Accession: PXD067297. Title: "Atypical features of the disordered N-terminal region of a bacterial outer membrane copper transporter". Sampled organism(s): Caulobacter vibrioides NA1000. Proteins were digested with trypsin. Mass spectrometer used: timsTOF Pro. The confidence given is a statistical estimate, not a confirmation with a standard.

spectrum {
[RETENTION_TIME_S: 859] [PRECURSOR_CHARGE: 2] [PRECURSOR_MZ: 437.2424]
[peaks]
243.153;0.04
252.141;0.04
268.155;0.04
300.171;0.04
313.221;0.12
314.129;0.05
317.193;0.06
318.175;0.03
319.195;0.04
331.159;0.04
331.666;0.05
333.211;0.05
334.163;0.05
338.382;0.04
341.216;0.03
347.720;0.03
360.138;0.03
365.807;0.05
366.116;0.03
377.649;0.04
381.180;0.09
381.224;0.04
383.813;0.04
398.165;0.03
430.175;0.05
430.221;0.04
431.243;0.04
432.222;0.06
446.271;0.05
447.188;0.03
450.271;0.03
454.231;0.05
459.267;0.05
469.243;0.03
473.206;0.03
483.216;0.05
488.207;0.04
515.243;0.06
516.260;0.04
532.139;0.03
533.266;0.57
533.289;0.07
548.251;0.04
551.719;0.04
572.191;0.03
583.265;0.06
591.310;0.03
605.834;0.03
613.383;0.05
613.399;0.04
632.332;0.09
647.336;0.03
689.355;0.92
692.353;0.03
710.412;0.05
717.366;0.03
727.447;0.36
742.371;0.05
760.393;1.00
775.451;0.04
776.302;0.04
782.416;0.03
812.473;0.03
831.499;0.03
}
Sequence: IAGVTN(deam)AAR
Certainty: 0.98
Modified residues: deamidation on N6
Formula: C36H64N12O13
Source protein: TonB-dependent receptor (CCNA_00858, A0A0H3C6P3)
Precursor neutral mass: 872.470 Da
Order taken from the database: A7-R9
Ions assigned: 313.22 a4, 317.19 y3, 341.22 b4, 432.22 y4, 533.27 y5, 632.33 y6, 689.36 y7, 742.37 y8-H2O, 760.39 y8